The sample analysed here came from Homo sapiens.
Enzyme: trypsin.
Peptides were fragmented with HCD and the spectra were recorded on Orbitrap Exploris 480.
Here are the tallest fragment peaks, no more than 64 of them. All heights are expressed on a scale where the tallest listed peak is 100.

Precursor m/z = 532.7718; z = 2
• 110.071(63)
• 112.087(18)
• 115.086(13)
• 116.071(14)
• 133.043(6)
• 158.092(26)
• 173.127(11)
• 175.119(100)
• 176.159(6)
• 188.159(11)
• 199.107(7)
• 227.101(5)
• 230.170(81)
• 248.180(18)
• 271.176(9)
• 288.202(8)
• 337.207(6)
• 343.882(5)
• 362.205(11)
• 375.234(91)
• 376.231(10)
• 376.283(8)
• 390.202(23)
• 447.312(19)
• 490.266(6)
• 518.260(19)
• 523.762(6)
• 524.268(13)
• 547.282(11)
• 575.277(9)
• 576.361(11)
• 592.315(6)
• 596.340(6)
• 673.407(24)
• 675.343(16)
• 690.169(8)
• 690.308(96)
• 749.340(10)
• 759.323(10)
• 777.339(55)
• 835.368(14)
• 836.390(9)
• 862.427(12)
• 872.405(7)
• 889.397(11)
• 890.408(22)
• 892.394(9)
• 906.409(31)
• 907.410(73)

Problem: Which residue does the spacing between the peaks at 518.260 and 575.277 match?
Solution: Gap: 57.017 | Match: glycine (G) | Residue mass: 57.021

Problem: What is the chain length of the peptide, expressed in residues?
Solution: 7 residues.

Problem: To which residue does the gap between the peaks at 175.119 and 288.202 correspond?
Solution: The gap is 113.083, which matches leucine or isoleucine (L/I), residue mass 113.084.

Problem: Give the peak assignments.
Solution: 175.119 = y1 +R, 288.202 = y2 +L, 375.234 = y3 +S, 490.266 = y4 +D, 547.282 = y5 +G, 675.343 = y6 +Q, 390.202 = b1 +[+229.1629]-C[+57.0215], 518.260 = b2 +Q, 575.277 = b3 +G, 690.308 = b4 +D, 777.339 = b5 +S, 158.092 = y1-NH3, 271.176 = y2-NH3, 759.323 = b5-H2O, 872.405 = b6-H2O, 362.205 = a1, 749.340 = a5, 523.762 = p-H2O^2, 112.087 = immonium R-NH3, 133.043 = immonium C(cam), 230.170 = cleaved tag

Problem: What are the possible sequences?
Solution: [+229.1629]-C[+57.0215]QGDSLR
Posterior probability: 99%
Other candidates: none in contention

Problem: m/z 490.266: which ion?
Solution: For m/z 490.266, the assignment is y4: the last 4 residues (DSLR), charge 1+.

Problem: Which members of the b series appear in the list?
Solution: b1, b2, b3, b4 and b5.

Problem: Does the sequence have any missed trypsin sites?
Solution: There are none.

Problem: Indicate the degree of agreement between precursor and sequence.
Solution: By calculation the m/z is 532.7714, which means an error of +0.7 ppm.